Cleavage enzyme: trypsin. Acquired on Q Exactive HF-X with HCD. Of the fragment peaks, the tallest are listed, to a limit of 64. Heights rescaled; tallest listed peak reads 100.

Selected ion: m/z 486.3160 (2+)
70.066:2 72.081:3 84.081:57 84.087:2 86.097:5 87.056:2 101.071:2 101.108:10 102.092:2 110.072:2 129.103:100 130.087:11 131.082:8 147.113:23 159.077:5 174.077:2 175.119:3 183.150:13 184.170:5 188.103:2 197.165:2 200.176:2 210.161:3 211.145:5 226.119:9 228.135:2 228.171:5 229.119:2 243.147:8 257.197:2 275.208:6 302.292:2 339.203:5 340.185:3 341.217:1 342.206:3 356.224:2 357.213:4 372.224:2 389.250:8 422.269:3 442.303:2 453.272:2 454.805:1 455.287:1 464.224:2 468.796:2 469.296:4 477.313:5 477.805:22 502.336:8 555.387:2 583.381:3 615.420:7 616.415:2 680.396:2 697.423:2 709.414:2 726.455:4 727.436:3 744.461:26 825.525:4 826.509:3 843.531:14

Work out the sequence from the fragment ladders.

The uncharged mass of the precursor at m/z 486.3160 (2+) is 970.617 Da.

y ladder as read from the C-terminus, with water plus a proton (19.018) as the base:
y1 147.113: +128.095 = K
y2 275.208: +128.095 = K
y3 389.250: +114.042 = N
y4 502.336: +113.086 = L/I
y5 615.420: +113.084 = L/I
y6 744.461: +129.041 = E
y7 843.531: +99.070 = V
Between the last y ion and the whole peptide (MH+): 128.09 = K

For the b series, read from the N-terminus and start from a proton (1.007):
b2 228.171: +227.164 = a gap that may be K + V (this step gives no order)
b3 357.213: +129.042 = E
b5 583.381: +226.168 = a gap consistent with L/I + L/I
b6 697.423: +114.042 = N
b7 825.525: +128.102 = K
From the last b ion to the whole peptide (MH+, less water): 128.09 = K

KVEILNKK is the matched peptide, and its calculated mass is 970.618 Da. Telling L from I takes more than these masses.

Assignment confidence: 99%
Fragment annotation: 72.08 Imm-V, 84.08 Imm-K-17, 86.10 Imm-L/I, 87.06 Imm-N, 101.11 a1, 129.10 y1-18, 130.09 y1-17, 147.11 y1, 200.18 a2, 210.16 b2-18, 211.15 b2-17, 228.14 int(LN), 228.17 b2, 229.12 int(VE), 243.15 int(NK), 257.20 y2-18, 275.21 y2, 339.20 b3-18, 340.19 b3-17, 341.22 int(ILN), 357.21 b3, 372.22 y3-17, 389.25 y3, 422.27 y7^2, 453.27 b4-17, 455.29 int(VEIL), 477.31 parent-18^2, 477.81 parent-17^2, 502.34 y4, 555.39 a5, 583.38 b5, 615.42 y5, 680.40 b6-17, 697.42 b6, 726.46 y6-18, 727.44 y6-17, 744.46 y6, 825.53 b7, 826.51 y7-17, 843.53 y7